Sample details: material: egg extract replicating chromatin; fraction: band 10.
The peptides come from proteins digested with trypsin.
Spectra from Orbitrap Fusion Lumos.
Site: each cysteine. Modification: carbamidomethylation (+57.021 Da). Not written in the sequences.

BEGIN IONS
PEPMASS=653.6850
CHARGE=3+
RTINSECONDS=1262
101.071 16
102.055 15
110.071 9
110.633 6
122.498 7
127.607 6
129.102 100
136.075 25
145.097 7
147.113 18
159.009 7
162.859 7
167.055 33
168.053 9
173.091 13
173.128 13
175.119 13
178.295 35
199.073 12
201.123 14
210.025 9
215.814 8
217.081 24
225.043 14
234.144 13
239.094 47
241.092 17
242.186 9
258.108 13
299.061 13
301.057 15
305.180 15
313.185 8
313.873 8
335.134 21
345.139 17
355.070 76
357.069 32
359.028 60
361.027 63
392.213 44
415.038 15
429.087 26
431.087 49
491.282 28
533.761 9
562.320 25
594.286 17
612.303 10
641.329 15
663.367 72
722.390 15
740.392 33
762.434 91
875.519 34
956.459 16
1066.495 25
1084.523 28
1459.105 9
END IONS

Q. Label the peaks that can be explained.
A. 147.113: y1 +K, 234.144: y2 +S, 305.180: y3 +A, 392.213: y4 +S, 491.282: y5 +V, 562.320: y6 +A, 663.367: y7 +T, 762.434: y8 +V, 875.519: y9 +I, 313.185: b3 +KPS, 641.329: b7, 740.392: b8 +V, 956.459: b10 +SE, 1084.523: b11 +Q, 129.102: y1-H2O, 533.761: b11-H2O²⁺, 345.139: internal SEQ, 101.071: Q immonium, 102.055: E immonium

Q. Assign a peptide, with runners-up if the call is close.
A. KPSSGPSVSEQIVTAVSASK, 99%

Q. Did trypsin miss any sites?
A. Missed cleavages: none.

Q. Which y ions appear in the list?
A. y1, y2, y3, y4, y5, y6, y7, y8 and y9.

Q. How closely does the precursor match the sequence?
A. Compared with the calculated m/z (653.6846), the error amounts to +0.6 ppm.

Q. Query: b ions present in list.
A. b3, b7, b8, b10 and b11.